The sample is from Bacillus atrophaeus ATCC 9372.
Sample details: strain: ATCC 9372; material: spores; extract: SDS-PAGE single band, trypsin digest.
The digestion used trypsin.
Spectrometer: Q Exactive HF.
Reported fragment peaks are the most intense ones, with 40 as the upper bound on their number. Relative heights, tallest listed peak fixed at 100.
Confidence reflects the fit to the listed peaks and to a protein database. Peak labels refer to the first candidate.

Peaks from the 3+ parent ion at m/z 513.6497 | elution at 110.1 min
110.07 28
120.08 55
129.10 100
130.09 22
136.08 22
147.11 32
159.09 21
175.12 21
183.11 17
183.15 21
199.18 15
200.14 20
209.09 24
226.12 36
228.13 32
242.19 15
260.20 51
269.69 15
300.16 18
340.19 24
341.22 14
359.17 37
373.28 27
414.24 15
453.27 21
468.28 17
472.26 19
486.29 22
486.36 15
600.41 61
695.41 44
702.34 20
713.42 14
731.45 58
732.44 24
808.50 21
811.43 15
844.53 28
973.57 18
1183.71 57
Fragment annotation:
y1+ +K	147.11
y2+ +L	260.20
y3+ +I	373.28
y4+ +I	486.36
y5+ +N	600.41
y6+ +M	731.45
y7+ +L	844.53
y8+ +E	973.57
y10+ +PL	1183.71
y12++ +NK	713.42
b2+ +LN	228.13
b6+	695.41
b7+ +L	808.50
y1-H2O+	129.10
y1-NH3+	130.09
y2-H2O+	242.19
a2+	200.14
internal-PLE	340.19
internal-LMN	359.17
internal-KPLE	468.28
internal-LMNI	472.26
Leading candidate: LNKPLELMNIILK
ID confidence: 99%
Mods: none
Error: +0.5 ppm
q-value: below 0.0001
From protein: Teichoic acid biosynthesis protein F (BATR1942_15750, A0ABN3ZDI9)
Location: 140-152
Taxon: Bacillus atrophaeus
Observed mass: 1537.927 Da
Order not fixed by the main ion series: P4-L5